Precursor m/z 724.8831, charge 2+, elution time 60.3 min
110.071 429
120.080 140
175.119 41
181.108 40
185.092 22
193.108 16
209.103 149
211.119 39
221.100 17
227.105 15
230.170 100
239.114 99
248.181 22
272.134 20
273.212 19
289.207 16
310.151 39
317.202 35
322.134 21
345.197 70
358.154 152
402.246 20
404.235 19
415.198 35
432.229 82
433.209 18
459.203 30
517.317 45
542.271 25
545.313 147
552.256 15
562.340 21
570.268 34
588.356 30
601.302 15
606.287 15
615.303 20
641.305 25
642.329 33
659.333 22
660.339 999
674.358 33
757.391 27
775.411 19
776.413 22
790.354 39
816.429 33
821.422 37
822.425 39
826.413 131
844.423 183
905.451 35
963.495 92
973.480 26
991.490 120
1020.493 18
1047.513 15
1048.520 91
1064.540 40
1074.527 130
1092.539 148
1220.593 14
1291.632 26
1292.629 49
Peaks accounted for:
  120.080 imm(F)
  175.119 y1
  230.170 whole tag
  272.134 y2-NH3
  289.207 a1
  317.202 b1
  402.246 y3
  517.317 a3
  545.313 b3
  674.358 b4
  757.391 y6-H2O
  775.411 y6
  821.422 b5
  822.425 b5 isotope
  1047.513 b7
Best match: [TMT6plex]-SIDEFPEINR 90%
PTMs: a TMT 6/10/11-plex tag on the N-terminus; Molecular formula: C61[13C]4H102N15[15N]O21; Error: +0.4 ppm; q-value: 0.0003; Protein: GATOR1 complex protein DEPDC5 (Depdc5, P61460); Residues: 230-239; Observed mass: 1447.752 Da; Order not shown by the fragments: I2-D3, P6-E7, I8-N9

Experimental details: Species in the dataset: Homo sapiens and Mus musculus. The sample: method: TMT isobaric labelling, high pH reversed-phase fractionation, nanoLC-MS/MS DDA; fraction: fraction 7. Enzymatic digestion was performed using trypsin. How were the ions fragmented? By HCD.